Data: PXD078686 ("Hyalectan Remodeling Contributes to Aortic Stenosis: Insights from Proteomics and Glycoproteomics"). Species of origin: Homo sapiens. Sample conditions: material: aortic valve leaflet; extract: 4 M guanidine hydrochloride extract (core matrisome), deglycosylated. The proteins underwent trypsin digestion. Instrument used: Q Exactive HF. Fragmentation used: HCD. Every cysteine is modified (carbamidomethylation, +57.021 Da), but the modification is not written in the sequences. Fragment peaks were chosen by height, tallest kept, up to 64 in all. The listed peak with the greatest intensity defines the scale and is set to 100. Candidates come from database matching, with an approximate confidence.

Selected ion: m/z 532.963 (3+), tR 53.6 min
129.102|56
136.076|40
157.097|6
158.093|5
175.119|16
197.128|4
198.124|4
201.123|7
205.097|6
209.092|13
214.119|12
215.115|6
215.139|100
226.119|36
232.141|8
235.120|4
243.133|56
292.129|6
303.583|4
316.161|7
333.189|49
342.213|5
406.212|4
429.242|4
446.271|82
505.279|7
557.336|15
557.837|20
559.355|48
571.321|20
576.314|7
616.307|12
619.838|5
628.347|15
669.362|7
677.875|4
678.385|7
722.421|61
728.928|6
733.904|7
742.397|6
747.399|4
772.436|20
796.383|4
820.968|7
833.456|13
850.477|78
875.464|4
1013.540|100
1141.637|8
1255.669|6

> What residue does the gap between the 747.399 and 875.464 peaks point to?
A difference of 128.065 is observed; it matches glutamine (Q), residue mass 128.059.

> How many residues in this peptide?
Residue count: 13.

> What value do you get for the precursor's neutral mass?
Evaluating 3 × (m/z − 1.00728) gives 1595.867 Da.

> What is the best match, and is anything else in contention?
LEVNKYQYLLTGR
How sure: 0.99

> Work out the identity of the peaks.
imm. Y at 136.076 | y1-NH3+ at 158.093 | y1+ at 175.119 | internal VN at 214.119 | y2-NH3+ at 215.115 | a2+ at 215.139 | y2+ at 232.141 | b2+ at 243.133 | internal YQ at 292.129 | y3-NH3+ at 316.161 | y3+ at 333.189 | internal VNK at 342.213 | y4-NH3+ at 429.242 | y4+ at 446.271 | internal VNKY at 505.279 | y5+ at 559.355 | y9++ at 571.321 | b9++ at 576.314 | y10-NH3++ at 619.838 | y10++ at 628.347 | y11-NH3++ at 669.362 | y11++ at 677.875 | y6+ at 722.421 | y12++ at 742.397 | b6+ at 747.399 | y7-NH3+ at 833.456 | y7+ at 850.477 | b7+ at 875.464 | y8+ at 1013.540 | y9+ at 1141.637 | y10+ at 1255.669

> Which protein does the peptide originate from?
Metalloproteinase inhibitor 3 (TIMP3, P35625), residues 95 to 107.

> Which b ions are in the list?
b2, b6, b7 and b9.

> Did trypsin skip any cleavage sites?
Number missed: 1, directly after K5.

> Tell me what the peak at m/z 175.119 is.
m/z 175.119 is due to y1+, that is, the last residue (R), charge 1+.